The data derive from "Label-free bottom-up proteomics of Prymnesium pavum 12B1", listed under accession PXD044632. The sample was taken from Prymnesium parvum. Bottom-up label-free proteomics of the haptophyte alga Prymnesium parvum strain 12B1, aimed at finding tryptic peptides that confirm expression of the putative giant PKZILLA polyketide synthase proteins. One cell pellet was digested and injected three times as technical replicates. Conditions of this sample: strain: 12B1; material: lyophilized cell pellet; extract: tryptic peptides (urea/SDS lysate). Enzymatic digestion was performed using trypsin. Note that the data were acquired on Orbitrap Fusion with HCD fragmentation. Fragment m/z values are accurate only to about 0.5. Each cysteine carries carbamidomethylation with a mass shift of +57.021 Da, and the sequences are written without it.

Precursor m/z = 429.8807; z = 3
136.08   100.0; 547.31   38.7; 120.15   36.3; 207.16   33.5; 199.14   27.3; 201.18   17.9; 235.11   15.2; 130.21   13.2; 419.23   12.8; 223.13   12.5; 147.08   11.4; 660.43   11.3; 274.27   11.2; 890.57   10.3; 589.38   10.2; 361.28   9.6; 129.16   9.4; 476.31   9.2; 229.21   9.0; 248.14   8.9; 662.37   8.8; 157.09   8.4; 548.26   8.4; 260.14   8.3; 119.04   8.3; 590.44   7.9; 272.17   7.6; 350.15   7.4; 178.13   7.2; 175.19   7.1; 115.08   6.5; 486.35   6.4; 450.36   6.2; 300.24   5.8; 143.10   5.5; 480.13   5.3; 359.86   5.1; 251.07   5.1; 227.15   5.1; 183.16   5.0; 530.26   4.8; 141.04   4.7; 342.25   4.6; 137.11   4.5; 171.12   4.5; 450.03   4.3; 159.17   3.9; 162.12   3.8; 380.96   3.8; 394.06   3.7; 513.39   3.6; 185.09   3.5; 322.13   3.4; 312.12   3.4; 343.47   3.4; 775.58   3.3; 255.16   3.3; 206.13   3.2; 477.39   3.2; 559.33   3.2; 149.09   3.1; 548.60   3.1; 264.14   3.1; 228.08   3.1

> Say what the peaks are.
147.08 -> y1, 450.36 -> y3, 547.31 -> y4, 274.27 -> y4^2+, 662.37 -> y5, 775.58 -> y6, 890.57 -> y7, 251.07 -> b2, 129.16 -> y1-H2O, 130.21 -> y1-NH3, 530.26 -> y4-NH3, 223.13 -> a2, 120.15 -> immonium F, 136.08 -> immonium Y, 548.26 -> y4 iso1

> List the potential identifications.
YSFDIDPFRK, secure

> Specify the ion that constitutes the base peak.
At m/z 136.08 the ion is immonium Y, which denotes the immonium ion of tyrosine.

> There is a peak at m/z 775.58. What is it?
mz=775.58; ion=y6; description=the last 6 residues (IDPFRK), charge 1+

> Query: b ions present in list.
b2.